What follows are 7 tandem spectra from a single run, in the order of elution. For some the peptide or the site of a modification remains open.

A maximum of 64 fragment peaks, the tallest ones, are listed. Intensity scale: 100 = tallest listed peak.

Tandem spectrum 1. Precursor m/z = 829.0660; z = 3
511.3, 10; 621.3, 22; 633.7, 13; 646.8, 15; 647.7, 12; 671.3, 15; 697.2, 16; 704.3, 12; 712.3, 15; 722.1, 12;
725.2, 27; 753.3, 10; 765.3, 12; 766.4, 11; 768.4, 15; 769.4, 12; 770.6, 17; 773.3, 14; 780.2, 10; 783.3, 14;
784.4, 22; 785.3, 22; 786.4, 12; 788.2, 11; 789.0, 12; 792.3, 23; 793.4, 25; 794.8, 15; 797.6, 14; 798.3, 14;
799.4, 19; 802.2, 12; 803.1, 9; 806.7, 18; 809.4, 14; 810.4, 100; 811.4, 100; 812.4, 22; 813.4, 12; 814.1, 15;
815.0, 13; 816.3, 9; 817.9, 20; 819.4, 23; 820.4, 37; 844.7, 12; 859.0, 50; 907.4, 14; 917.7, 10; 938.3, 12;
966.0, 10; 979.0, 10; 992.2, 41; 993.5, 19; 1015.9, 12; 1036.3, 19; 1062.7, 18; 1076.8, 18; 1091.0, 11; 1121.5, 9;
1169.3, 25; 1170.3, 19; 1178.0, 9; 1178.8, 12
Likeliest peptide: not identified

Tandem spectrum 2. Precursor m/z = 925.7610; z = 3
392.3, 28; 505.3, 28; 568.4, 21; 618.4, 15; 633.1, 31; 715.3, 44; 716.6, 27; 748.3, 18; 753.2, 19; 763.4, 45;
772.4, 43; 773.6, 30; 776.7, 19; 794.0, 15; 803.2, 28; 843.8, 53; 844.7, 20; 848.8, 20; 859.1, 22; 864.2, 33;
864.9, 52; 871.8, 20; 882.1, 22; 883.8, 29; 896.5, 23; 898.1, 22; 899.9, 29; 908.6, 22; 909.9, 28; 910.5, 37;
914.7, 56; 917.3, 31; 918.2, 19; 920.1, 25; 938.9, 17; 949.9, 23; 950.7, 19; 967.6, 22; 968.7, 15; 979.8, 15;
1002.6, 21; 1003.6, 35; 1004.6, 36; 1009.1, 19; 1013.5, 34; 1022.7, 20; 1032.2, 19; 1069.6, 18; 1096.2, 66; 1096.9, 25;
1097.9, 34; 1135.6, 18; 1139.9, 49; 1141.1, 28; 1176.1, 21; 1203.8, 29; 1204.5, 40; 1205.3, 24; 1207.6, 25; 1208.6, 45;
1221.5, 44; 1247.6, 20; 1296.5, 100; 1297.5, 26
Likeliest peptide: unassigned

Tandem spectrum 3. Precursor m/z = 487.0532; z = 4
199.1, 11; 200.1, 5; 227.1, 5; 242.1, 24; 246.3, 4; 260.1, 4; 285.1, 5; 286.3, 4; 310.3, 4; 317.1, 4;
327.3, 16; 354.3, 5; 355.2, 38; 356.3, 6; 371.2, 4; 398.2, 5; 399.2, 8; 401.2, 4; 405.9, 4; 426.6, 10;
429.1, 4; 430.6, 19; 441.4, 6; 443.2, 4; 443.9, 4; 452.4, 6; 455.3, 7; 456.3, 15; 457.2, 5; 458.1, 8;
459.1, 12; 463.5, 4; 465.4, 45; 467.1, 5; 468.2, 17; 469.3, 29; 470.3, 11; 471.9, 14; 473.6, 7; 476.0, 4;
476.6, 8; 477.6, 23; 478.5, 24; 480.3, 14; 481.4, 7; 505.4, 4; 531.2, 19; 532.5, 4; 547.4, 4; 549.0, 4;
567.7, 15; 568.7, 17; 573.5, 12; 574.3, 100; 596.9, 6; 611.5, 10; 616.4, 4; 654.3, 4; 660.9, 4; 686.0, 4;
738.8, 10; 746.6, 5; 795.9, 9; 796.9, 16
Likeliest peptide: unassigned

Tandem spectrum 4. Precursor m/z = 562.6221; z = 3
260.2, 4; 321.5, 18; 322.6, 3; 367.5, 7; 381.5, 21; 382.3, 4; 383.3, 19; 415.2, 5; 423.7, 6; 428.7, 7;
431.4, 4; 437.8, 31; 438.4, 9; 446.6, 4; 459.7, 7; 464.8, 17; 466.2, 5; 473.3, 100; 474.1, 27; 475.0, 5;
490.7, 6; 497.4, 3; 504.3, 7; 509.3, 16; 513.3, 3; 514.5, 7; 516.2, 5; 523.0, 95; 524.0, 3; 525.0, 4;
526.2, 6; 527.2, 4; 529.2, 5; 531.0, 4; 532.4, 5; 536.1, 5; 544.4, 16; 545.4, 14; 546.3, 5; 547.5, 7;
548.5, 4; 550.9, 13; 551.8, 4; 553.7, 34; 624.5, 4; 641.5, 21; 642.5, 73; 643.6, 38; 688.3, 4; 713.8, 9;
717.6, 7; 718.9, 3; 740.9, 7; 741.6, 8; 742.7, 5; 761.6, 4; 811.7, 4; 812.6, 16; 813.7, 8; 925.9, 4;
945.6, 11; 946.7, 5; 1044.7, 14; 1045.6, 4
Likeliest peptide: NHDHQEIAVPVAN(deam)LK - high, 95%
Intensity explained: 56%
Cleavages seen: 6 of 14
Protein match: Nucleoplasmin-3 (NPM3, O75607)
Location: 88-102
Organism: Homo sapiens
Order not shown by the fragments: N1-H4, Q5-I7, V11-N13, L14-K15
Ion assignments: y5 (545.4) | y6 (642.5) | y7 (741.6) | y8 (812.6) | b4 (504.3) | b7²⁺ (437.8) | b8 (945.6) | b8²⁺ (473.3) | b9 (1044.7) | b9²⁺ (523.0) | b13²⁺ (713.8) | y6-H2O (624.5) | b6²⁺ or b10³⁺ (381.5) | y5+i (546.3) | y6+i (643.6) | y7+i (742.7) | y8+i (813.7) | b8+i (946.7) | b9+i (1045.6)

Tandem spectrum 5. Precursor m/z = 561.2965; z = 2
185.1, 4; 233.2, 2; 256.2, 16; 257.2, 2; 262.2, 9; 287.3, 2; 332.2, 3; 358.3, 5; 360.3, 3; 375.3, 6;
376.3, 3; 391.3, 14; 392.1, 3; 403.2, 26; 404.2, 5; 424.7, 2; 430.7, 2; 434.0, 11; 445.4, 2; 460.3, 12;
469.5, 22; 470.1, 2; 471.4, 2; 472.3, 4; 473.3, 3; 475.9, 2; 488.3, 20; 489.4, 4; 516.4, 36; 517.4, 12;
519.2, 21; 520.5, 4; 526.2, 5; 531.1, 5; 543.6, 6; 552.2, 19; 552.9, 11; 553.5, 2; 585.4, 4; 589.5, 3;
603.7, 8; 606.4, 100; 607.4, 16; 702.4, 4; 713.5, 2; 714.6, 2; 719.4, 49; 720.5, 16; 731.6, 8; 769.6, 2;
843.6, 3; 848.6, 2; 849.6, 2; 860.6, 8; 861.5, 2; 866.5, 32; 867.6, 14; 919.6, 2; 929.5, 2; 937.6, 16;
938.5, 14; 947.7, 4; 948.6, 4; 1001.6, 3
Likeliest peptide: ALAFLSQESR - very high, 99%
Intensity explained: 82%
Cleavages seen: 8 of 9
Protein match: Nucleoplasmin-3 (NPM3, O75607)
Location: 8-17
Organism: Homo sapiens
Specificity: one end was not made by the enzyme
Order not shown by the fragments: A1-L2
Ion assignments: y2 (262.2) | y3 (391.3) | y4 (519.2) | y5 (606.4) | y6 (719.4) | y6²⁺ (360.3) | y7 (866.5) | y7²⁺ (434.0) | y8 (937.6) | y8²⁺ (469.5) | b2 (185.1) | b3 (256.2) | b4 (403.2) | b5 (516.4) | b7 (731.6) | b8 (860.6) | b9 (947.7) | y6-NH3 (702.4) | y8-H2O²⁺ (460.3) | b6-H2O (585.4) | b7-H2O (713.5) | b8-NH3 (843.6) | b9-H2O (929.5) | a4 (375.3) | a5 (488.3) | prec-H2O²⁺ (552.2) | y3+i (392.1) | b4+i (404.2) | b5+i (517.4) | y5+i (607.4) | y6+i (720.5) | b8+i (861.5) | y7+i (867.6)

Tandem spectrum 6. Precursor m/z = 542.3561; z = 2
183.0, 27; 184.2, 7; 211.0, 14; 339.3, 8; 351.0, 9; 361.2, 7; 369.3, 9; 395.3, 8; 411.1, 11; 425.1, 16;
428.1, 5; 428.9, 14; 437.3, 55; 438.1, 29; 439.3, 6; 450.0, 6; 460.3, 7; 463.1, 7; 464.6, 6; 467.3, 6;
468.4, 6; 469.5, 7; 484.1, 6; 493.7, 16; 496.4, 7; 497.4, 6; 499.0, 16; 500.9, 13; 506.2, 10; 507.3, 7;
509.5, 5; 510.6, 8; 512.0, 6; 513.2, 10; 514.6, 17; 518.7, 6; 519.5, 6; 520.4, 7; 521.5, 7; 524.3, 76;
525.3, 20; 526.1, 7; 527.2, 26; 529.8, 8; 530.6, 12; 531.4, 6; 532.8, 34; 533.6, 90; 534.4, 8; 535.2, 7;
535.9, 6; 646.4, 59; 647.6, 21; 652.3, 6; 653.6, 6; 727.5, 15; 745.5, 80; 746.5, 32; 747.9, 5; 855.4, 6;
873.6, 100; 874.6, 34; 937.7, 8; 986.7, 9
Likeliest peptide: PIKVTLATLK - very high, 99%
Intensity explained: 51%
Cleavages seen: 6 of 9
Protein match: Nucleophosmin (NPM1, P06748)
Location: 71-80
Organism: Homo sapiens
Specificity: one end was not made by the enzyme
Order not shown by the fragments: T5-A7, T8-L9
Ion assignments: y3 (361.2) | y6 (646.4) | y7 (745.5) | y8 (873.6) | y8²⁺ (437.3) | y9 (986.7) | b2 (211.0) | b3 (339.3) | b9 (937.7) | y7-H2O (727.5) | a2 (183.0) | prec-H2O²⁺ (533.6) | y6+i (647.6) | y7+i (746.5) | y8+i (874.6)

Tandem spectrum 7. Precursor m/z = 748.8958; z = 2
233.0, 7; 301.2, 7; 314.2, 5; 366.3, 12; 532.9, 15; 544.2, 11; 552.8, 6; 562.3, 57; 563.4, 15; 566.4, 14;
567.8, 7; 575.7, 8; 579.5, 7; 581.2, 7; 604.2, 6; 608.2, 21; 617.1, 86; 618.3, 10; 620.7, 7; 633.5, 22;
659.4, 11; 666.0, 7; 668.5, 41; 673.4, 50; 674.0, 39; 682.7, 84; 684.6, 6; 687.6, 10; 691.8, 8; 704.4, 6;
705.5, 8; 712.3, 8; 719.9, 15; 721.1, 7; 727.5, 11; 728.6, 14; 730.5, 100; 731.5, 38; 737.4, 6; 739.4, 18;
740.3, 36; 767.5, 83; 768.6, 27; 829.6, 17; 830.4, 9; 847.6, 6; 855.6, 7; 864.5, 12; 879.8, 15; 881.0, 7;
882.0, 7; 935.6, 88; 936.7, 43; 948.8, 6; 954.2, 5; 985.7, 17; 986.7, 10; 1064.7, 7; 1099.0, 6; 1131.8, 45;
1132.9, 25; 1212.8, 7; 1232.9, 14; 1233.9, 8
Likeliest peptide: AGGVGGLRVPAPVTMD - very high, 99%
Intensity explained: 69%
Cleavages seen: 9 of 15
Protein match: Nucleoplasmin-3 (NPM3, O75607)
Location: 20-35
Organism: Homo sapiens
Specificity: one end was not made by the enzyme
Order not shown by the fragments: A1-V4, G5-L7, P12-V13
Ion assignments: y3 (366.3) | y5 (562.3) | y6 (633.5) | y7 (730.5) | y8 (829.6) | y9 (985.7) | y12 (1212.8) | b8 (668.5) | b9 (767.5) | b10 (864.5) | b11 (935.6) | b13 (1131.8) | b13²⁺ (566.4) | b14 (1232.9) | b14²⁺ (617.1) | b15²⁺ (682.7) | b10-NH3 (847.6) | prec-H2O²⁺ (740.3) | y5+i (563.4) | y7+i (731.5) | b9+i (768.6) | y8+i (830.4) | b11+i (936.7) | y9+i (986.7) | b13+i (1132.9) | b14+i (1233.9)

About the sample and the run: The analysed material came from Homo sapiens. The digest was prepared with trypsin. Note that the data were acquired on LTQ Orbitrap Velos with CID fragmentation. Low-resolution MS/MS; allow 0.5 m/z on fragment masses.